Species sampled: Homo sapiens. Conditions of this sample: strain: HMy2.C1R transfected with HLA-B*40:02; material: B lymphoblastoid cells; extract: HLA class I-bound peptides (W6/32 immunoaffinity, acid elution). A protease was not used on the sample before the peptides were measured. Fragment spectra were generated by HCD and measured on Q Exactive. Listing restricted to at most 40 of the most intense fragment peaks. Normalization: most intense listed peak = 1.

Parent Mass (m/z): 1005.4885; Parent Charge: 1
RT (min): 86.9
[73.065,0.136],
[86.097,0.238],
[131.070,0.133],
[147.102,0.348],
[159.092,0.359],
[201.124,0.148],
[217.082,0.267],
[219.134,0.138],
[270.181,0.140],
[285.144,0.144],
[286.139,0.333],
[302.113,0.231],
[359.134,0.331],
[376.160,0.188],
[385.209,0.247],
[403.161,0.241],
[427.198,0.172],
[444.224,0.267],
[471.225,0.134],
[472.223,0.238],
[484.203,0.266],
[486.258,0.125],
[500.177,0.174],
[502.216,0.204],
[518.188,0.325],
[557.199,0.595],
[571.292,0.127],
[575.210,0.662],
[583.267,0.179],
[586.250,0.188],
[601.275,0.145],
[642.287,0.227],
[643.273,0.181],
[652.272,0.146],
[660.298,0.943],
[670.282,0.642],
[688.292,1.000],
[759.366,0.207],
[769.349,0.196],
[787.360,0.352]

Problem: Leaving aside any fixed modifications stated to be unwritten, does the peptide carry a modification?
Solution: The answer is no.

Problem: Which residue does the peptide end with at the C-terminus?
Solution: Valine [V].

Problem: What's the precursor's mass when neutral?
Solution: It is 1004.481 Da, since (m/z − 1.00728) × 1 gives that value.

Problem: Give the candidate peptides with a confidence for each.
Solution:
#1 SEWDGIVTV: 99%

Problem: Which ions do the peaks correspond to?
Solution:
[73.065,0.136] [?],
[86.097,0.238] [Imm-L/I],
[131.070,0.133] [?],
[147.102,0.348] [?],
[159.092,0.359] [Imm-W],
[201.124,0.148] [y2-18],
[217.082,0.267] [b2],
[219.134,0.138] [y2],
[270.181,0.140] [internal-GIV],
[285.144,0.144] [?],
[286.139,0.333] [internal-DGI],
[302.113,0.231] [internal-WD],
[359.134,0.331] [internal-WDG],
[376.160,0.188] [?],
[385.209,0.247] [internal-DGIV],
[403.161,0.241] [b3],
[427.198,0.172] [?],
[444.224,0.267] [?],
[471.225,0.134] [?],
[472.223,0.238] [?],
[484.203,0.266] [?],
[486.258,0.125] [?],
[500.177,0.174] [b4-18],
[502.216,0.204] [?],
[518.188,0.325] [b4],
[557.199,0.595] [b5-18],
[571.292,0.127] [?],
[575.210,0.662] [b5],
[583.267,0.179] [?],
[586.250,0.188] [?],
[601.275,0.145] [?],
[642.287,0.227] [?],
[643.273,0.181] [?],
[652.272,0.146] [?],
[660.298,0.943] [a6],
[670.282,0.642] [b6-18],
[688.292,1.000] [b6],
[759.366,0.207] [a7],
[769.349,0.196] [b7-18],
[787.360,0.352] [b7]

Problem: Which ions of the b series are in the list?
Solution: b2, b3, b4, b5, b6 and b7.

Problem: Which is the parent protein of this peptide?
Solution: Sphingosine kinase 2 (SPHK2, Q9NRA0), residues 236 to 244.

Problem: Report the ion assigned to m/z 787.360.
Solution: You are looking at b7 at m/z 787.360, which corresponds to the first 7 residues (SEWDGIV), charge 1+.